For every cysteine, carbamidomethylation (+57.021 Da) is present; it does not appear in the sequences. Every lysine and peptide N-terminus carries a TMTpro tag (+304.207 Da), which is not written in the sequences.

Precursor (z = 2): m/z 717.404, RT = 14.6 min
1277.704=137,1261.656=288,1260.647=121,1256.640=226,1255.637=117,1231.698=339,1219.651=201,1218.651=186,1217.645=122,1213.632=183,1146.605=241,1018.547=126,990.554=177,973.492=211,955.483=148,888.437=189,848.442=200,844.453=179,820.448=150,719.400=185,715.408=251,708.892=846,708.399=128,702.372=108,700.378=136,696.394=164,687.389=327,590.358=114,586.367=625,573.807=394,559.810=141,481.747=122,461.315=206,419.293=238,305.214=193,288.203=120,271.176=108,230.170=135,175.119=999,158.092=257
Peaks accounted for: y_1+ +R = 175.12 | y_2+ +L = 288.20 | y_5+ +GIQ = 586.37 | y_6+ +E = 715.41 | y_7+ +E = 844.45 | y_8+ +E = 973.49 | b_1+ +R = 461.32 | b_2+ +E = 590.36 | b_3+ +E = 719.40 | b_4+ +E = 848.44 | b_6+ +GI = 1018.55 | b_7+ +Q = 1146.61 | b_7++ = 573.81 | y_1-NH3+ = 158.09 | y_2-NH3+ = 271.18 | y_8-H2O+ = 955.48 | b_3-NH3+ = 702.37 | b_5-NH3+ = 888.44 | a_4+ = 820.45 | a_6+ = 990.55 | parent-H2O++ = 708.40 | parent-NH3++ = 708.89 | cleaved tag = 305.21
Assignment: REEEGIQLR [probable]; else REEEGLQLR [unlikely]
I/L variants: identical fragment masses.
Chemical formula: C54[13C]7H105N17[15N]2O20
Calculated mass: 1432.7959 Da
Explained intensity: 66%
Bond coverage: 7 of 8
Order not fixed by the main ion series: G5-I6

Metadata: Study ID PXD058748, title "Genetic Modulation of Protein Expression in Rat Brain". The sample was taken from Rattus norvegicus. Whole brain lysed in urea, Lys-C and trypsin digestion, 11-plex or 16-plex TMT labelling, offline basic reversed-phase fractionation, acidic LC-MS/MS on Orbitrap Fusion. Conditions of this sample: material: whole brain. Digested with trypsin. Fragment spectra were generated by HCD and measured on Orbitrap Fusion.